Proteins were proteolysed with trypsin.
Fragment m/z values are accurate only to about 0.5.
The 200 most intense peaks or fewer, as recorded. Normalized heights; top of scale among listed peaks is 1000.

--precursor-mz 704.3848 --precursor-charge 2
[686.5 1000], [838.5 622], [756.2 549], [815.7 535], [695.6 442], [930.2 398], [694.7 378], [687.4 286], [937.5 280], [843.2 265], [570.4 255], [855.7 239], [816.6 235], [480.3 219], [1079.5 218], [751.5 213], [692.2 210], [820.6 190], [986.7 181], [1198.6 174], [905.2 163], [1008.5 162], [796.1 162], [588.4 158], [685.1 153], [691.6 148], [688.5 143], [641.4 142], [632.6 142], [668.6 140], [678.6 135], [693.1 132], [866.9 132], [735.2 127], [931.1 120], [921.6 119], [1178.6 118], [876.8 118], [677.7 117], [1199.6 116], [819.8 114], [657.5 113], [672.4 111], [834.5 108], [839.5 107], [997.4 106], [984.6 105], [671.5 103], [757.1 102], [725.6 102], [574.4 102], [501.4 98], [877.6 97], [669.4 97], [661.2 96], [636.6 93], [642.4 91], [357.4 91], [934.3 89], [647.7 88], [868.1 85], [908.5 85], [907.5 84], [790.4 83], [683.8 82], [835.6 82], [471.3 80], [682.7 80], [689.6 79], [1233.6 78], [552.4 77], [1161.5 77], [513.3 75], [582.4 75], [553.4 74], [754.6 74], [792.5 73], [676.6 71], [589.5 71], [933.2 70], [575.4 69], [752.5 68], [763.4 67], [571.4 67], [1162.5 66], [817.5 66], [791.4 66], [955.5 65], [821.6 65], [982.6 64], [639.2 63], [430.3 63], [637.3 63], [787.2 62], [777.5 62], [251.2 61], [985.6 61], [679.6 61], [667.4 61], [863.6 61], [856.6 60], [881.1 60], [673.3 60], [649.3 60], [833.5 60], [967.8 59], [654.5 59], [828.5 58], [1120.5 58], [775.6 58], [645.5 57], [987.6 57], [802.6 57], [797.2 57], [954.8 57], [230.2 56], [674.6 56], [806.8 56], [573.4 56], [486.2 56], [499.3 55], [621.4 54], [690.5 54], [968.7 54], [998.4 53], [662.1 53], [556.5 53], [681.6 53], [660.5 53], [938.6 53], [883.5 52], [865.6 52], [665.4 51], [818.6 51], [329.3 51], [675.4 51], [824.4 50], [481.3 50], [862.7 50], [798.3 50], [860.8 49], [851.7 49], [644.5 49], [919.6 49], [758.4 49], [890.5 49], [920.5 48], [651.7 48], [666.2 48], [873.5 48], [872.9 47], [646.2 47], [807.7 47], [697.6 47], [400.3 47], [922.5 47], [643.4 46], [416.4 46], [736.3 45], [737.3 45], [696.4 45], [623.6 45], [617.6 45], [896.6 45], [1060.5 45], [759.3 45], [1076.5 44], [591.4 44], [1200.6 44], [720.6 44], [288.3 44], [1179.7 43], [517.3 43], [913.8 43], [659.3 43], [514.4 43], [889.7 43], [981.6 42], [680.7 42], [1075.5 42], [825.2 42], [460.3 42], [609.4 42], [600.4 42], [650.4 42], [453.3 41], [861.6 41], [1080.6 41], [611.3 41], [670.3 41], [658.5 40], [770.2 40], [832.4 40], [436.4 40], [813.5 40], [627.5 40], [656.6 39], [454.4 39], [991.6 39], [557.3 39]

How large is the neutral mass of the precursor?
It is 1406.755 Da, since (m/z − 1.00728) × 2 gives that value.

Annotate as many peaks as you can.
b2 230.2
y2 288.3
b3 329.3
b4 400.3
b5-H2O 453.3
b5 471.3
y4 501.4
b6-H2O 552.4
b6 570.4
y5 588.4
y5 isotope 589.5
b7 657.5
b7 isotope 658.5
p-H2O^2+ 695.6
y6 751.5
y6 isotope 752.5
b8 820.6
b8 isotope 821.6
y7 838.5
y7 isotope 839.5
b9 907.5
y8 937.5
y8 isotope 938.6
y9 1008.5
y10 1079.5
y10 isotope 1080.6
b11 1120.5
y11 1178.6
y11 isotope 1179.7
b12 1233.6

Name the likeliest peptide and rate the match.
TQVAAVSYSNVIR [0.99]

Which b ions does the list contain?
b2, b3, b4, b5, b6, b7, b8, b9, b11 and b12.